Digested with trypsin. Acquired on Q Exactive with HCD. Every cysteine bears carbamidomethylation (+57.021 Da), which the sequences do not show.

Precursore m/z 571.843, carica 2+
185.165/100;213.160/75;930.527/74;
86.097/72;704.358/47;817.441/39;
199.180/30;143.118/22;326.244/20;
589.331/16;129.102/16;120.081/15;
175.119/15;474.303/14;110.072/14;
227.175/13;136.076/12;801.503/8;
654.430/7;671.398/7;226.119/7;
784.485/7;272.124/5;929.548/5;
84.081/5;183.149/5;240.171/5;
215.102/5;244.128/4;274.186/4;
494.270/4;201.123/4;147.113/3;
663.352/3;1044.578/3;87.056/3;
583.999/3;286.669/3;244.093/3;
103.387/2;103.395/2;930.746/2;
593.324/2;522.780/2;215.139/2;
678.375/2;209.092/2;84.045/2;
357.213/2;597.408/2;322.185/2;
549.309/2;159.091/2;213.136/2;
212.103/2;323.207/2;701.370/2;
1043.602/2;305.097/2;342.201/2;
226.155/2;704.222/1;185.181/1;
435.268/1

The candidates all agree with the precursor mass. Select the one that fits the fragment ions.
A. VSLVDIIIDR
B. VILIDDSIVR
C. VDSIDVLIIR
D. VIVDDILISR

VILIDDSIVR, choice B. Matched b and y fragment ions: 2 for A, 10 for B, 3 for C and 4 for D.

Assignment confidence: 0.99
Ions assigned:
| m/z | ion |
|---|---|
| 86.097 | immonium L/I |
| 175.119 | y1 |
| 185.165 | a2 |
| 199.180 | internal-IL-CO |
| 201.123 | internal-SI |
| 213.160 | b2 |
| 227.175 | internal-IL |
| 274.186 | y2 |
| 326.244 | b3 |
| 342.201 | internal-LID |
| 474.303 | y4 |
| 589.331 | y5 |
| 704.358 | y6 |
| 817.441 | y7 |
| 930.527 | y8 |
| 1043.602 | y9 |